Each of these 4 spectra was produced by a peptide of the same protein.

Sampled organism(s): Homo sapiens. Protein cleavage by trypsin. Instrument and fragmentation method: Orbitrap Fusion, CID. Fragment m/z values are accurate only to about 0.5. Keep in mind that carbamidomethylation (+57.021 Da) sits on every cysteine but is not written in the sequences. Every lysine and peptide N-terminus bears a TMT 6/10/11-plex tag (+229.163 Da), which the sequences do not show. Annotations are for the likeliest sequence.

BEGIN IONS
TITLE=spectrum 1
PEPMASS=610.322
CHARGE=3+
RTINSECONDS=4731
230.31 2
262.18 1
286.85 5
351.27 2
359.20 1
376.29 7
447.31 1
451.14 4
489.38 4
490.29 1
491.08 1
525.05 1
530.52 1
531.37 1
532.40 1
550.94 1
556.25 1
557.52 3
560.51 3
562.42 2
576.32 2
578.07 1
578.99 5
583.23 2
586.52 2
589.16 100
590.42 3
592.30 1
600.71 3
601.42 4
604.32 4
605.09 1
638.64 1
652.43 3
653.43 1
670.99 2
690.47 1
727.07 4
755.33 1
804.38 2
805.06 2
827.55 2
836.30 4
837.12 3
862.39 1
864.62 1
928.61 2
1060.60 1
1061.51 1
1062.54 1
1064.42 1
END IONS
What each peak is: 376.29 [y1] | 489.38 [y2] | 652.43 [y3] | 286.85 [b3++] | 451.14 [b6++] | 589.16 [b8++] | 490.29 [y2 M+1] | 653.43 [y3 M+1]
Possible identities:
  ARDEAEM[Oxidation]EYLK (0.99)

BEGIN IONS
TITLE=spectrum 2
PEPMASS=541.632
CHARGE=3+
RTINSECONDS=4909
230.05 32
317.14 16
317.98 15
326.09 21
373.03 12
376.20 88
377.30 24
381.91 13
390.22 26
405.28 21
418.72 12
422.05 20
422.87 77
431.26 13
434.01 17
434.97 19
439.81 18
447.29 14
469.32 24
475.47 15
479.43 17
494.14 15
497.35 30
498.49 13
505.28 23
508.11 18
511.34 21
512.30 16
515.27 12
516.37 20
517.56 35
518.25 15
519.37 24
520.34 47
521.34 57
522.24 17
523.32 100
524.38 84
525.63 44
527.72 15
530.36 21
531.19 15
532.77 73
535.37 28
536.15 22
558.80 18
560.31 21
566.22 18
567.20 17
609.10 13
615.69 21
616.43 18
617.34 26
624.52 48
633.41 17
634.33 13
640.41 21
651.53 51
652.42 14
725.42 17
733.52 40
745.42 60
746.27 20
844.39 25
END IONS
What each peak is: 376.20 [y1] | 523.32 [y2] | 651.53 [y3] | 439.81 [y5++] | 616.43 [b4] | 745.42 [b5] | 844.39 [b6] | 422.87 [b6++] | 624.52 [b9++] | 505.28 [y2-H2O] | 633.41 [y3-H2O] | 377.30 [y1 M+1] | 652.42 [y3 M+1] | 746.27 [b5 M+1]
Possible identities:
  ADSLEVQQM[Oxidation]K (0.99)

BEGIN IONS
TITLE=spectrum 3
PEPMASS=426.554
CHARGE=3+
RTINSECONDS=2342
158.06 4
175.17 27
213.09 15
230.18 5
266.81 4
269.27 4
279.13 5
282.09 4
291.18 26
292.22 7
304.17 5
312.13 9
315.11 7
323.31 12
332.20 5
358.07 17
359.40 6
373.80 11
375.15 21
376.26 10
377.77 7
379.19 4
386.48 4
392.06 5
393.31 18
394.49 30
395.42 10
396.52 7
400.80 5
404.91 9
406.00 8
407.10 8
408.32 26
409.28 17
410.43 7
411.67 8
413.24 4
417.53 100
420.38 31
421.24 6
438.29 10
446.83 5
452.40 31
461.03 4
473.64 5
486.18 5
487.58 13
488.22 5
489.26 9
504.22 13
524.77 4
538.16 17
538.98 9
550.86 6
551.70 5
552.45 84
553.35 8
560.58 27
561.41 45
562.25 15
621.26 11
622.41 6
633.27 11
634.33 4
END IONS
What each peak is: 175.17 [y1] | 304.17 [y2] | 375.15 [y3] | 504.22 [y4] | 633.27 [y5] | 489.26 [b2] | 323.31 [b3++] | 452.40 [b5++] | 552.45 [b7++] | 158.06 [y1-NH3] | 358.07 [b1 or y3-NH3] | 634.33 [y5 M+1]
Possible identities:
  QMREEAER (0.98)

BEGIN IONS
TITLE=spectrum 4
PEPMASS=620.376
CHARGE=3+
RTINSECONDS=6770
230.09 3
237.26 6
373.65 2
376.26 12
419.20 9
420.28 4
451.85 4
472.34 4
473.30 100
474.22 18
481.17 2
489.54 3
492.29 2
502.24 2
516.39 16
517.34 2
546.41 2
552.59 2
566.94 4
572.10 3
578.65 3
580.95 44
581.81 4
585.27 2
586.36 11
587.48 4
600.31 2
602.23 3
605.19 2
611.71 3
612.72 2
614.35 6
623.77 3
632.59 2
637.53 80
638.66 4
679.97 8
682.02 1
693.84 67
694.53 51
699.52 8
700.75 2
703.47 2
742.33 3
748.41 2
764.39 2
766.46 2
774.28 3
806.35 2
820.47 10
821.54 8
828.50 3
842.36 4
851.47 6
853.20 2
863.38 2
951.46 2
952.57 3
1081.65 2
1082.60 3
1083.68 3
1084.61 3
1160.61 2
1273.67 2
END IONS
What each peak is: 376.26 [y1] | 473.30 [y2] | 237.26 [y2++] | 586.36 [y3] | 699.52 [y4] | 828.50 [y5] | 774.28 [b5] | 451.85 [b6++] | 516.39 [b7++] | 1160.61 [b8] | 580.95 [b8++] | 1273.67 [b9] | 637.53 [b9++] | 693.84 [b10++] | 742.33 [b11++] | 474.22 [y2 M+1] | 587.48 [y3 M+1]
Possible identities:
  RGFLAQEELLPK (0.99)

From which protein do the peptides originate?
Merlin (NF2, P35240).

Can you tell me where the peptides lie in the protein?
RGFLAQEELLPK (160-171), ARDEAEMEYLK (199-209), ADSLEVQQMK (313-322), QMREEAER (344-351).

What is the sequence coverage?
Sequence coverage is 7% (41 of 595 residues).